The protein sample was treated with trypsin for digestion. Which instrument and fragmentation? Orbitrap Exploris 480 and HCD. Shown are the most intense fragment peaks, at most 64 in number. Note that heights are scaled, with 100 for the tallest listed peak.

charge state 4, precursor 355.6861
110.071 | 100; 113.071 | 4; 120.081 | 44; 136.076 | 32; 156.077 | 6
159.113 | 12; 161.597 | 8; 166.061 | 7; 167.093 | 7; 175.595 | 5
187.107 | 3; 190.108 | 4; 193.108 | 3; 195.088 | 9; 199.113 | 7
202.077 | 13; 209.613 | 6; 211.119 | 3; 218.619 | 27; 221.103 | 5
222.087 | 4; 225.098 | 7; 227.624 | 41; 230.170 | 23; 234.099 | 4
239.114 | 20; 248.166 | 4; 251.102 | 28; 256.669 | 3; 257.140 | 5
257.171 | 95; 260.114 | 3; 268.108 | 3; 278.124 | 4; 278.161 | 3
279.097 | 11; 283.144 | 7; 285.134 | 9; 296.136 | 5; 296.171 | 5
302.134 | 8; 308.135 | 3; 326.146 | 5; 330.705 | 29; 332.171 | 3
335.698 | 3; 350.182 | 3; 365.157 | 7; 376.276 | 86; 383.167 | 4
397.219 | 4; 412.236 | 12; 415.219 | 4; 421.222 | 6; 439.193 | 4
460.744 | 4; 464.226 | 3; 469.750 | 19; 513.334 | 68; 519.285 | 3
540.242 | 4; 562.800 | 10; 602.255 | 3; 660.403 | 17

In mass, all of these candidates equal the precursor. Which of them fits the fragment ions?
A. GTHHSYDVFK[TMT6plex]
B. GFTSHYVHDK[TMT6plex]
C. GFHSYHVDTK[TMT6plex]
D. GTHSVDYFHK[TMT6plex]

(D)
Compare the matched b and y ions: 4 for A, 1 for B, 2 for C and 12 for D.

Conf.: confident
Peak assignments: 376.28 (y1), 513.33 (y2), 257.17 (y2++), 660.40 (y3), 330.71 (y3++), 412.24 (y4++), 469.75 (y5++), 519.29 (y6++), 562.80 (y7++), 421.22 (y8+++), 296.14 (b3), 383.17 (b4), 460.74 (y5-H2O++), 278.12 (b3-H2O), 365.16 (b4-H2O), 464.23 (b5-H2O), 159.11 (int. SV-CO), 187.11 (int. SV), 211.12 (int. TH-CO), 221.10 (int. TH-H2O), 225.10 (int. HS), 239.11 (int. TH), 251.10 (int. DY-CO), 257.14 (int. FH-CO), 279.10 (int. DY), 285.13 (int. FH), 302.13 (int. SVD), 308.14 (int. THS-H2O), 326.15 (int. THS), 439.19 (int. HSVD), 110.07 (Imm-H), 120.08 (Imm-F), 136.08 (Imm-Y), 230.17 (whole tag)